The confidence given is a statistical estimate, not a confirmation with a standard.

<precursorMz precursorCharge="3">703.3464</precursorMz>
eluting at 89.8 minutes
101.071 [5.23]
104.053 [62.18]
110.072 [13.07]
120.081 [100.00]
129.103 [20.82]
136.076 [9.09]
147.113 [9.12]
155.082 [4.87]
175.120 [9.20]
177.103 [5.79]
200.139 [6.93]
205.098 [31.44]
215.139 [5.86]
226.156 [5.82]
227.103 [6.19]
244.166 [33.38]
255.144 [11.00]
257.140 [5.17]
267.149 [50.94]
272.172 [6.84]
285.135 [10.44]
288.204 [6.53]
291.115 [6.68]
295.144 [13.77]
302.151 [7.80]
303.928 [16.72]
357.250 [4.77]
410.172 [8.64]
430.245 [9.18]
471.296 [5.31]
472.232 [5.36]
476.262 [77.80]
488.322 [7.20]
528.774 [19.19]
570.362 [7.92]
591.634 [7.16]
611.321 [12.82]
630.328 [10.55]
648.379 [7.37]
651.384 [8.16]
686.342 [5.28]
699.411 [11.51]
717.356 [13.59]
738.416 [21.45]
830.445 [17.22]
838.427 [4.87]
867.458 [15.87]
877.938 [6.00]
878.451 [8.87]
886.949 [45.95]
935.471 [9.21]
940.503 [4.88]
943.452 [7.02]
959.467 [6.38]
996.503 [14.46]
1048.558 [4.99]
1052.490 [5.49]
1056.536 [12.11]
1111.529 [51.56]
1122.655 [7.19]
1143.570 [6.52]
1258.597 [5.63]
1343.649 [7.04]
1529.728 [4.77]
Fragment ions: 104.05 imm. M; 120.08 imm. F; 129.10 y1-H2O; 147.11 y1; 155.08 internal PG; 177.10 a2; 200.14 internal KA; 205.10 b2; 226.16 y2-H2O; 227.10 internal PE; 244.17 y2; 302.15 internal PGF; 357.25 y3; 430.25 internal PGFK; 471.30 y4; 528.77 y9 2+; 570.36 y5; 591.63 y16 3+; 630.33 internal PGFKAE; 699.41 y6; 830.45 y7; 838.43 y15 2+; 877.94 y16-H2O 2+; 886.95 y16 2+; 1052.49 b10; 1056.54 y9; 1143.57 y10; 1343.65 y12
Call: FGMPGFKAESPEMEVNLPK
How sure: 0.99
Modifications: none | Calculated mass: 2107.0118 Da | Mass error: +2.6 ppm | Bonds covered: 13 of 18 | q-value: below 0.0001 | Taxon: Mus musculus | Neutral mass: 2107.017 Da
Likely co-fragmented peptide: FFDEESYSLLR, 2+, precursor 703.34. Ions: 175.12 y1; 288.20 y2; 295.14 b2; 410.17 b3; 488.32 y4; 651.38 y5; 738.42 y6; 867.46 y7; 996.50 y8; 1111.53 y9; 1258.60 y10

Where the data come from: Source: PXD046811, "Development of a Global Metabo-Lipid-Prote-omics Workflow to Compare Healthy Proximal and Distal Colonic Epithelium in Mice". The sample under study is from Mus musculus. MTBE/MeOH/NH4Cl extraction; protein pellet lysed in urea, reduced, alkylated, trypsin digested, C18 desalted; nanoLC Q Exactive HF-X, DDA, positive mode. Recorded for this sample: genotype: wild type; health: healthy. Protease used: trypsin. Mass spectrometer Q Exactive HF-X, fragmentation HCD.